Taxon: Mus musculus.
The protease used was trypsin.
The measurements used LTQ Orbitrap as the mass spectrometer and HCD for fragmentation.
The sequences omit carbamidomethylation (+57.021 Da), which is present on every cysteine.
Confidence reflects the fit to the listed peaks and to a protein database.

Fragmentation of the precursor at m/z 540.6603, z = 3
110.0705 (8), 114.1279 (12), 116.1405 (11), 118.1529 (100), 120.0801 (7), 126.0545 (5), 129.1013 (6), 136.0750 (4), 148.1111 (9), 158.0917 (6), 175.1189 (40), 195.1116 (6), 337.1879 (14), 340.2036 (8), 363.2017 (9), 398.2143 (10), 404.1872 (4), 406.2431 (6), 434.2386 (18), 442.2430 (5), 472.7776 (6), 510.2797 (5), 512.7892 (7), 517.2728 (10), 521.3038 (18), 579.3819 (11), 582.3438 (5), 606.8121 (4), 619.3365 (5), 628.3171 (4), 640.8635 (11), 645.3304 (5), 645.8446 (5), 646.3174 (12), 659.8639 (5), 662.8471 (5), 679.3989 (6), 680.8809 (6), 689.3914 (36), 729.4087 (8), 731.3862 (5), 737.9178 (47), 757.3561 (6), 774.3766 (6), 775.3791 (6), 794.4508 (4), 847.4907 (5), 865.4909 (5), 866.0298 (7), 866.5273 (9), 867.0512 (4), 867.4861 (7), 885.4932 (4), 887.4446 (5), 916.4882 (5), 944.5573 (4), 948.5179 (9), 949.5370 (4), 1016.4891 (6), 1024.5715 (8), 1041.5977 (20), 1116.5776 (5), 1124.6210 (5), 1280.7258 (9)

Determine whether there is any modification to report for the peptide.
Yes, the peptide carries a deuterated dimethyl label on the N-terminus.

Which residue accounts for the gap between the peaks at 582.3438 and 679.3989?
The step is 97.0551; proline (P) has residue mass 97.0528 and matches it.

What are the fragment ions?
118.1529	a1
737.9178	y15++
175.1189	y1
689.3914	y14++
1041.5977	y10
521.3038	y10++
434.2386	int(PPPAA)
337.1879	int(PPAA)
579.3819	b6
640.8635	y13++
1280.7258	y13
363.2017	int(PPPA)
340.2036	y6++
729.4087	y15-NH3++
1024.5715	y10-NH3
512.7892	y10-NH3++
472.7776	y9++
679.3989	y6
195.1116	int(PP)
158.0917	y1-NH3
680.8809	y14-NH3++
847.4907	y8
582.3438	y5

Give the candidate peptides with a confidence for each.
{"[Dimethyl:2H(4)]-LPPPAAPPPAPPPGRR": "probable"}

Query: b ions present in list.
b6.

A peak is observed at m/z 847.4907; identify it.
m/z 847.4907, ion y8, the last 8 residues (PAPPPGRR), charge 1+.

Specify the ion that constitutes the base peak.
Ion: a1. m/z: 118.1529. Corresponds to the first residue (L), charge 1+, minus CO.